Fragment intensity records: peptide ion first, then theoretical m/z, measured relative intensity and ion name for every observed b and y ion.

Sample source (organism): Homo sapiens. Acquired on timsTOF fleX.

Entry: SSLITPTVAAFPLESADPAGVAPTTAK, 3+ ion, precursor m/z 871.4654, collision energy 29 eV
pico m/z 288.155, int. 35 b3 | pico m/z 372.716, int. 34 y8^2 | pico m/z 401.239, int. 33 b4 | pico m/z 456.761, int. 48 y10^2 | pico m/z 502.287, int. 59 b5 |
pico m/z 514.275, int. 42 y11^2 | pico m/z 517.298, int. 36 y5 | pico m/z 549.793, int. 52 y12^2 | pico m/z 588.335, int. 61 y6 | pico m/z 593.309, int. 55 y13^2 |
pico m/z 599.340, int. 29 b6 | pico m/z 657.830, int. 28 y14^2 | pico m/z 687.404, int. 36 y7 | pico m/z 700.388, int. 29 b7 | pico m/z 714.372, int. 60 y15^2 |
pico m/z 744.425, int. 100 y8 | pico m/z 762.899, int. 63 y16^2 | pico m/z 799.456, int. 61 b8 | pico m/z 815.462, int. 17 y9 | pico m/z 836.433, int. 46 y17^2 |
pico m/z 870.493, int. 31 b9 | pico m/z 871.952, int. 18 y18^2 | pico m/z 907.470, int. 42 y19^2 | pico m/z 912.515, int. 73 y10 | pico m/z 941.530, int. 22 b10 |
pico m/z 957.004, int. 29 y20^2 | pico m/z 1027.542, int. 31 y11 | pico m/z 1056.055, int. 22 y22^2 | pico m/z 1088.599, int. 30 b11 | pico m/z 1098.579, int. 28 y12 |
pico m/z 1106.578, int. 45 y23^2 | pico m/z 1185.611, int. 24 y13 | pico m/z 1298.735, int. 5 b13 | pico m/z 1427.778, int. 18 b14

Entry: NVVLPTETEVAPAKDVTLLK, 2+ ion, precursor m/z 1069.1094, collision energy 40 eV
pico m/z 214.119, int. 100 b2 | pico m/z 313.187, int. 33 b3 | pico m/z 426.271, int. 98 b4 | pico m/z 573.397, int. 72 y5 | pico m/z 854.462, int. 11 b8 |
pico m/z 984.609, int. 45 y9 | pico m/z 1384.805, int. 21 y13

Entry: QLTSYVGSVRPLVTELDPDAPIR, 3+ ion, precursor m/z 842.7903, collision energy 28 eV
pico m/z 456.293, int. 69 y4 | pico m/z 668.373, int. 100 y6 | pico m/z 751.422, int. 74 b14^2 | pico m/z 889.494, int. 35 y16^2 | pico m/z 918.005, int. 96 y17^2 |
pico m/z 935.483, int. 70 b9 | pico m/z 967.539, int. 95 y18^2 | pico m/z 1071.557, int. 46 b20^2 | pico m/z 1091.584, int. 35 b10 | pico m/z 1143.110, int. 74 y21^2

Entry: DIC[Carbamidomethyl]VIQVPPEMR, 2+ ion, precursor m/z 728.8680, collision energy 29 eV
pico m/z 389.149, int. 71 b3 | pico m/z 629.308, int. 27 y5 | pico m/z 728.376, int. 74 y6 | pico m/z 729.360, int. 100 b6 | pico m/z 828.428, int. 59 b7 |
pico m/z 856.435, int. 63 y7

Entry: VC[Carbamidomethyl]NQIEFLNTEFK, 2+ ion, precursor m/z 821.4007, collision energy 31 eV
pico m/z 260.106, int. 86 b2 | pico m/z 294.181, int. 88 y2 | pico m/z 423.224, int. 64 y3 | pico m/z 502.208, int. 66 b4 | pico m/z 524.271, int. 86 y4 |
pico m/z 615.292, int. 67 b5 | pico m/z 638.314, int. 60 y5 | pico m/z 744.334, int. 64 b6 | pico m/z 751.398, int. 84 y6 | pico m/z 891.403, int. 84 b7 |
pico m/z 898.467, int. 64 y7 | pico m/z 1004.487, int. 57 b8 | pico m/z 1027.510, int. 100 y8 | pico m/z 1140.594, int. 20 y9 | pico m/z 1219.578, int. 11 b10 |
pico m/z 1268.652, int. 86 y10 | pico m/z 1348.620, int. 72 b11 | pico m/z 1382.695, int. 84 y11

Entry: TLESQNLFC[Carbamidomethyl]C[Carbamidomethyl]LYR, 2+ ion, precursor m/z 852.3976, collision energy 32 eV
pico m/z 215.139, int. 50 b2 | pico m/z 338.182, int. 50 y2 | pico m/z 344.182, int. 71 b3 | pico m/z 431.214, int. 46 b4 | pico m/z 451.266, int. 27 y3 |
pico m/z 559.272, int. 43 b5 | pico m/z 611.297, int. 81 y4 | pico m/z 673.315, int. 45 b6 | pico m/z 771.328, int. 98 y5 | pico m/z 786.399, int. 79 b7 |
pico m/z 918.396, int. 100 y6 | pico m/z 933.468, int. 43 b8 | pico m/z 1031.480, int. 85 y7 | pico m/z 1145.523, int. 60 y8 | pico m/z 1273.582, int. 63 y9 |
pico m/z 1360.614, int. 10 y10 | pico m/z 1489.656, int. 11 y11

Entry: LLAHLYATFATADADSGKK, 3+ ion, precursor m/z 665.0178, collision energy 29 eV
pico m/z 275.208, int. 60 y2 | pico m/z 396.198, int. 44 y8^2 | pico m/z 419.261, int. 59 y4 | pico m/z 435.271, int. 65 b4 | pico m/z 446.722, int. 75 y9^2 |
pico m/z 482.241, int. 54 y10^2 | pico m/z 551.308, int. 52 b10^2 | pico m/z 605.325, int. 57 y6 | pico m/z 720.352, int. 70 y7 | pico m/z 782.456, int. 75 b7 |
pico m/z 791.389, int. 63 y8 | pico m/z 848.420, int. 76 y16^2 | pico m/z 883.504, int. 62 b8 | pico m/z 883.939, int. 100 y17^2 | pico m/z 892.437, int. 25 y9 |
pico m/z 963.474, int. 48 y10 | pico m/z 1030.572, int. 29 b9 | pico m/z 1110.543, int. 21 y11 | pico m/z 1202.657, int. 79 b11

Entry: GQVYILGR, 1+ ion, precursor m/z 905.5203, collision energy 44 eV
pico m/z 345.224, int. 96 y3 | pico m/z 448.219, int. 99 b4 | pico m/z 561.303, int. 49 b5 | pico m/z 621.372, int. 100 y5 | pico m/z 674.387, int. 60 b6

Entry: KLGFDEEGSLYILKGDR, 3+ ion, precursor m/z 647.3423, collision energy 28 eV
pico m/z 347.167, int. 30 y3 | pico m/z 475.262, int. 99 y4 | pico m/z 588.346, int. 90 y5 | pico m/z 625.841, int. 93 y11^2 | pico m/z 690.346, int. 89 b6 |
pico m/z 690.362, int. 86 y12^2 | pico m/z 701.430, int. 91 y6 | pico m/z 849.920, int. 80 y15^2 | pico m/z 864.494, int. 100 y7 | pico m/z 876.410, int. 61 b8 |
pico m/z 883.454, int. 34 b16^2 | pico m/z 906.462, int. 71 y16^2 | pico m/z 963.442, int. 79 b9 | pico m/z 977.578, int. 39 y8 | pico m/z 1076.526, int. 67 b10 |
pico m/z 1121.631, int. 96 y10 | pico m/z 1250.674, int. 41 y11 | pico m/z 1352.673, int. 87 b12

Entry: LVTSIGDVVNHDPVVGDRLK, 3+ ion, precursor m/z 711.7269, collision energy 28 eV
pico m/z 314.207, int. 38 b3 | pico m/z 514.324, int. 60 b5 | pico m/z 588.346, int. 33 y5 | pico m/z 674.349, int. 29 b13^2 | pico m/z 687.415, int. 62 y6 |
pico m/z 724.404, int. 82 y13^2 | pico m/z 810.429, int. 66 y15^2 | pico m/z 866.971, int. 54 y16^2 | pico m/z 883.536, int. 23 y8 | pico m/z 910.487, int. 8 y17^2 |
pico m/z 961.010, int. 100 y18^2 | pico m/z 998.552, int. 46 b10 | pico m/z 1010.545, int. 64 y19^2 | pico m/z 1249.665, int. 33 y11

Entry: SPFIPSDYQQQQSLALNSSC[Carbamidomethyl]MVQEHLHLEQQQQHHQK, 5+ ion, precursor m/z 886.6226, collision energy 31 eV
pico m/z 445.245, int. 100 b4 | pico m/z 744.356, int. 30 b7 | pico m/z 907.420, int. 29 b8 | pico m/z 933.465, int. 21 y7 | pico m/z 1163.537, int. 8 b10 |
pico m/z 1291.595, int. 12 b11

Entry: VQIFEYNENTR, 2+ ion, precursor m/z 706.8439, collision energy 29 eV
pico m/z 228.134, int. 50 b2 | pico m/z 341.218, int. 100 b3 | pico m/z 390.210, int. 61 y3 | pico m/z 488.287, int. 36 b4 | pico m/z 519.252, int. 51 y4 |
pico m/z 617.329, int. 29 b5 | pico m/z 633.295, int. 64 y5 | pico m/z 796.358, int. 62 y6 | pico m/z 925.401, int. 28 y7 | pico m/z 1023.478, int. 25 b8 |
pico m/z 1072.469, int. 87 y8 | pico m/z 1185.553, int. 46 y9

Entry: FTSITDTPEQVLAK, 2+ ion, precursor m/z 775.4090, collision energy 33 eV
pico m/z 249.123, int. 71 b2 | pico m/z 430.302, int. 100 y4 | pico m/z 449.239, int. 54 b4 | pico m/z 550.287, int. 49 b5 | pico m/z 665.314, int. 51 b6 |
pico m/z 687.404, int. 40 y6 | pico m/z 766.362, int. 62 b7 | pico m/z 784.456, int. 44 y7 | pico m/z 863.415, int. 40 b8 | pico m/z 885.504, int. 28 y8 |
pico m/z 1000.531, int. 76 y9 | pico m/z 1101.579, int. 39 y10 | pico m/z 1214.663, int. 43 y11 | pico m/z 1301.695, int. 18 y12

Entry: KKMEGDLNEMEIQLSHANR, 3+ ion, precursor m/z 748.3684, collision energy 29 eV
pico m/z 388.238, int. 28 b3 | pico m/z 401.710, int. 61 b7^2 | pico m/z 497.258, int. 87 y4 | pico m/z 523.253, int. 62 b9^2 | pico m/z 534.283, int. 60 y9^2 |
pico m/z 574.302, int. 23 b5 | pico m/z 584.290, int. 76 y5 | pico m/z 588.773, int. 69 b10^2 | pico m/z 599.803, int. 69 y10^2 | pico m/z 653.294, int. 100 b11^2 |
pico m/z 664.325, int. 53 y11^2 | pico m/z 689.329, int. 27 b6 | pico m/z 697.374, int. 31 y6 | pico m/z 709.836, int. 61 b12^2 | pico m/z 721.346, int. 61 y12^2 |
pico m/z 773.866, int. 86 b13^2 | pico m/z 802.413, int. 31 b7 | pico m/z 825.433, int. 51 y7 | pico m/z 830.408, int. 56 b14^2 | pico m/z 863.912, int. 57 y15^2 |
pico m/z 873.924, int. 39 b15^2 | pico m/z 916.456, int. 40 b8 | pico m/z 928.434, int. 57 y16^2 | pico m/z 938.517, int. 34 y8 | pico m/z 942.453, int. 18 b16^2 |
pico m/z 993.954, int. 93 y17^2 | pico m/z 1045.498, int. 21 b9 | pico m/z 1058.001, int. 75 y18^2 | pico m/z 1067.559, int. 37 y9 | pico m/z 1198.600, int. 22 y10 |
pico m/z 1305.581, int. 26 b11